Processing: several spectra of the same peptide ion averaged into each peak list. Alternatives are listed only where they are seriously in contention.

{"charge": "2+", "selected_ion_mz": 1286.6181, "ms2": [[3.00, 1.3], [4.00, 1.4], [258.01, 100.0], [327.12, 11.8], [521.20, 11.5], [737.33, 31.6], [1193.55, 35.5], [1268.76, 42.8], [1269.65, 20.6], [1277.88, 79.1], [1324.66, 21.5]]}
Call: GEAIIGTGVGQHQMWAAQYYTYK [low, 60%]
Annotation: 258.01: b3, 737.33: y5, 1193.55: y9, 1277.88: p-H2O++, 1324.66: y10

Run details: The sample under study is from Zea mays. Spectra were acquired by HCD fragmentation. The fragment scans are low resolution (about ±0.5 m/z).